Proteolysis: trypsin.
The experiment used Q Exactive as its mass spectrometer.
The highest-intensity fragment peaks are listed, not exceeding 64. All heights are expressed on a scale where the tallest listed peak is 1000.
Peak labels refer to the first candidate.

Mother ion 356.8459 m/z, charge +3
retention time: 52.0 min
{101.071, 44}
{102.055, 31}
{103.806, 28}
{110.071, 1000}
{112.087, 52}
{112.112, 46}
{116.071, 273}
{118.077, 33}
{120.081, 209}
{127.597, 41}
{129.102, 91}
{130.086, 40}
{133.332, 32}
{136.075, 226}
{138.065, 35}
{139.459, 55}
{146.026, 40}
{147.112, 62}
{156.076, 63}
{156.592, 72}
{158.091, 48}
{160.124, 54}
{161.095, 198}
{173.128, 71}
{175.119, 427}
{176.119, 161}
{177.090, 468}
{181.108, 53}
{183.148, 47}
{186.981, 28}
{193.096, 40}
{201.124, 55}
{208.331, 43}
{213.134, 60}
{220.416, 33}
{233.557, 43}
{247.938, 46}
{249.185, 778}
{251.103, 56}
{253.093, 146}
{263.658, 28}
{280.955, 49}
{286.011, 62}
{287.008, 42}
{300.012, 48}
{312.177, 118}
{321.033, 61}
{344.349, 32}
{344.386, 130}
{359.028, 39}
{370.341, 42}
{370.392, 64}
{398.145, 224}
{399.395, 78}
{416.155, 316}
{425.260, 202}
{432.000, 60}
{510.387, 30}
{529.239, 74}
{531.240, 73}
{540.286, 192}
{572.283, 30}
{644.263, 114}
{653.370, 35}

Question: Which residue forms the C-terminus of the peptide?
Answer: Arginine, written R.

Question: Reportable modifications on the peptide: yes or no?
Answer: None.

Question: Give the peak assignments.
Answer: 110.07 -> immonium H, 112.09 -> immonium R-NH3, 136.08 -> immonium Y, 156.59 -> y2++, 158.09 -> y1-NH3+, 175.12 -> y1+, 213.13 -> y3++, 253.09 -> b2+, 312.18 -> y2+, 398.15 -> b3-H2O+, 416.16 -> b3+, 425.26 -> y3+, 529.24 -> b4+, 540.29 -> y4+, 644.26 -> b5+, 653.37 -> y5+

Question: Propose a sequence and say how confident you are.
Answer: HDYLDLHR (99%)

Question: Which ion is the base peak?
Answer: The m/z 110.071 peak is immonium H, meaning the immonium ion of histidine.

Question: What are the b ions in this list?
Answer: b2, b3, b4 and b5.